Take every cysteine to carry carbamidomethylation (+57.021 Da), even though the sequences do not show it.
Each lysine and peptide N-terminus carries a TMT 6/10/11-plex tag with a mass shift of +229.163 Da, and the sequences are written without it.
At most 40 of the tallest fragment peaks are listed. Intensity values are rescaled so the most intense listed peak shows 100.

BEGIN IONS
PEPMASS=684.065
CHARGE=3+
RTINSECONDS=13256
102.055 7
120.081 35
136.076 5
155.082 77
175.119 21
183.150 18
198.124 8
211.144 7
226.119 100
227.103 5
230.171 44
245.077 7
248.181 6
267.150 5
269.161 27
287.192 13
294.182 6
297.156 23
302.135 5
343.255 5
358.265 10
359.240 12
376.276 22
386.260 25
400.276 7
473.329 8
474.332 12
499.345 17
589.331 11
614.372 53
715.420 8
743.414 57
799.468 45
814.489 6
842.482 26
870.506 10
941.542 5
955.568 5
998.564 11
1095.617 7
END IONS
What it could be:
1. GVIDEVLPGAAPLTEALR | confident, 99%
PTMs: only the fixed ones | Formula: C89[13C]4H157N22[15N]O28 | Share of listed intensity explained: 81% | Bonds covered: 14 of 17 | Neutral mass: 2049.173 Da | Residues whose order the peaks leave open: P12-L13, T14-E15, A16-L17
Fragment ions:
102.06,E immonium
155.08,internal PG
175.12,y1
183.15,internal LP-CO
211.14,internal LP
226.12,internal PGA
230.17,intact tag
245.08,internal DE
287.19,b1
297.16,internal PGAA
302.14,internal TEA
358.27,a2
359.24,y3
386.26,b2
499.35,b3
589.33,y5
614.37,b4
715.42,a5
743.41,b5
799.47,y7
814.49,a6
842.48,b6
870.51,y8
941.54,y9
955.57,b7
998.56,y10
1095.62,y11

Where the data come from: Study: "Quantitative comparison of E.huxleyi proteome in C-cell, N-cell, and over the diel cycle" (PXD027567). The sample was sourced from Emiliania huxleyi. The digesting enzyme was trypsin. The peptide ions were fragmented by HCD; the mass spectrometer was Q Exactive HF.